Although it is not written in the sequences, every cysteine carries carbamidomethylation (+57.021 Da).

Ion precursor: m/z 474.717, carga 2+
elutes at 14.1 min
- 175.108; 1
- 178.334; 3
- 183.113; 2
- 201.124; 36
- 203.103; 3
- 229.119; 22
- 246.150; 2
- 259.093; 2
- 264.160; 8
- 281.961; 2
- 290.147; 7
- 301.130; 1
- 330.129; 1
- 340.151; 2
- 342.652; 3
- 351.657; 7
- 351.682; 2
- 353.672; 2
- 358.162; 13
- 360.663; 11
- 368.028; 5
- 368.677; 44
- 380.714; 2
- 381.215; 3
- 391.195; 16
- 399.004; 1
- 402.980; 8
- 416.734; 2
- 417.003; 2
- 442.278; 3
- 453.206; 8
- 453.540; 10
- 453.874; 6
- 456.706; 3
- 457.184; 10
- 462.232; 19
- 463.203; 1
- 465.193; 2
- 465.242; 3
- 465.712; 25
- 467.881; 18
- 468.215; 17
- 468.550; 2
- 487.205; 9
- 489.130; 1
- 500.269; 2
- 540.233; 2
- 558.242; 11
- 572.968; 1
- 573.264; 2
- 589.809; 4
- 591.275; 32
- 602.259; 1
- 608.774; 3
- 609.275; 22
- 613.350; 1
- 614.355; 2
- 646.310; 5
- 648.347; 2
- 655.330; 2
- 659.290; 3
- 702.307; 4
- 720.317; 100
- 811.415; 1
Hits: {"DIEEATDR": 0.99}
Theoretical neutral mass: 947.4196 Da
Intensity explained: 59%
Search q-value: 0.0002
Assigned peaks: 290.147: y2 | 391.195: y3 | 462.232: y4 | 591.275: y5 | 720.317: y6 | 360.663: y6(2+) | 229.119: b2 | 358.162: b3 | 487.205: b4 | 558.242: b5 | 659.290: b6 | 573.264: y5-H2O | 702.307: y6-H2O | 351.657: y6-H2O(2+) | 340.151: b3-H2O | 540.233: b5-H2O | 201.124: a2 | 465.712: p-H2O(2+) | 259.093: int EE | 330.129: int EEA

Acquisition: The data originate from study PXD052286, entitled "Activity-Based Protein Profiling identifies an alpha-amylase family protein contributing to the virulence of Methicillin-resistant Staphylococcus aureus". Species: Staphylococcus aureus. The sample: strain: USA300 JE2; material: cells; medium: tryptic soy agar with 100 mM MgCl2; time: 24 h growth; extract: streptavidin enrichment of probe-labelled proteins. Enzyme: trypsin. Instrument and fragmentation method: LTQ Orbitrap, CID.